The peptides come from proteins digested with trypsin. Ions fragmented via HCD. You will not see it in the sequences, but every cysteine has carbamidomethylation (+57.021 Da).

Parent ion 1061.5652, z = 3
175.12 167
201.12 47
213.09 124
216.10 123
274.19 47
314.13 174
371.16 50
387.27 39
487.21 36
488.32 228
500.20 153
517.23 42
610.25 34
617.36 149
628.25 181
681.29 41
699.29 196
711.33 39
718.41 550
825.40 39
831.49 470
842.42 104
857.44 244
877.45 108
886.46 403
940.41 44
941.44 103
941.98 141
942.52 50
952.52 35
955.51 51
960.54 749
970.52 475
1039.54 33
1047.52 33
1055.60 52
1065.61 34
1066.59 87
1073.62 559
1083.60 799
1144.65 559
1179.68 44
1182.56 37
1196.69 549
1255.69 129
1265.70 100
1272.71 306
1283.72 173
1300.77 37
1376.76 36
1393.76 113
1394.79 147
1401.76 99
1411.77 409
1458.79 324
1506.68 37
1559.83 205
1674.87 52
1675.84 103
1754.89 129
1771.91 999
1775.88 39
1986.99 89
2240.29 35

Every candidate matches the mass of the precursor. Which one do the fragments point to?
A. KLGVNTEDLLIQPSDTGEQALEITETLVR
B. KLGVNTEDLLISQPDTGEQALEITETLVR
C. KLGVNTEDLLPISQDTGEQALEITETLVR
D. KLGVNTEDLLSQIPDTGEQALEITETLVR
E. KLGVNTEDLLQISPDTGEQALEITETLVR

B
Matched b and y ion counts: 20 for A, 24 for B, 18 for C, 21 for D and 21 for E.

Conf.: very high
Fragment annotation:
175.12 y1
201.12 internal IS
213.09 internal PD
216.10 internal NT
274.19 y2
314.13 internal PDT
371.16 internal PDTG
387.27 y3
488.32 y4
500.20 internal PDTGE
617.36 y5
628.25 internal PDTGEQ
718.41 y6
831.49 y7
857.44 b8
877.45 y16-H2O²⁺
886.46 y16²⁺
941.98 y17-NH3²⁺
952.52 b9-H2O
960.54 y8
970.52 b9
1066.59 b10-NH3
1073.62 y9
1083.60 b10
1144.65 y10
1196.69 b11
1255.69 y11-NH3
1265.70 b12-H2O
1272.71 y11
1283.72 b12
1393.76 b13-H2O
1401.76 y12
1411.77 b13
1458.79 y13
1559.83 y14
1674.87 y15
1754.89 y16-NH3
1771.91 y16
1986.99 y18